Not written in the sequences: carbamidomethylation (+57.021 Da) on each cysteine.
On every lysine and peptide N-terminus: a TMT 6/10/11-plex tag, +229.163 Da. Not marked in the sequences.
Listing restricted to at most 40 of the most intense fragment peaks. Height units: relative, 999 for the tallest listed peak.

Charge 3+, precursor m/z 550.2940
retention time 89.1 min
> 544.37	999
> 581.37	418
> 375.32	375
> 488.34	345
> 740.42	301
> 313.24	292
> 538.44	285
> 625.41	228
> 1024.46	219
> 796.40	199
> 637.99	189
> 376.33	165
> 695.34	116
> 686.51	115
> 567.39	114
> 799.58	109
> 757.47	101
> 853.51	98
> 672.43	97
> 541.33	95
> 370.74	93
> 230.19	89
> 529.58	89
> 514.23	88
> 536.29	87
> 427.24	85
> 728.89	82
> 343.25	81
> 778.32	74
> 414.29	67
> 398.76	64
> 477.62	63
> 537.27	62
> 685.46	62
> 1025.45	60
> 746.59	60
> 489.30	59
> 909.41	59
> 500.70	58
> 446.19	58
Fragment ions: 375.32 is y3, 488.34 is y4, 625.41 is y5, 740.42 is y6, 370.74 is y6++, 853.51 is y7, 427.24 is y7++, 477.62 is y8++, 695.34 is b4, 796.40 is b5, 398.76 is b5++, 909.41 is b6, 1024.46 is b7, 581.37 is b8++, 637.99 is b9++, 778.32 is b5-H2O, 446.19 is b6-H2O++, 672.43 is b10-H2O++, 728.89 is b11-H2O++, 544.37 is p-H2O+++, 489.30 is y4 isotope, 1025.45 is b7 isotope
First choice: FCTGTLDHISIR
How sure: very high
Other contenders: none
Modified residues: only the fixed ones
Monoisotopic mass: 1647.8606 Da
Precursor error: -0.2 ppm
Species: Homo sapiens
Observed mass: 1647.860 Da

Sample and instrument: Sample from Homo sapiens. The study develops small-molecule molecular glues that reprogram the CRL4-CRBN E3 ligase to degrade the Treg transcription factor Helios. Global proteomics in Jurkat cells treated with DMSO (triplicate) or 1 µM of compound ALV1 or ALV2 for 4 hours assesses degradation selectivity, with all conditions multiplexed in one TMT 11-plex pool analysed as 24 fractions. Experimental condition: run type: fraction series; strain: Jurkat; material: cells; health: T-cell acute lymphoblastic leukemia cell line; time: 4 hours; tmt channels: vehicle (DMSO) x3, ALV1 1 µM, ALV2 1 µM; fraction: 2. Digestion: trypsin. Run on Orbitrap Fusion Lumos, fragmented with CID. MS2 resolution: low (0.5 m/z tolerance).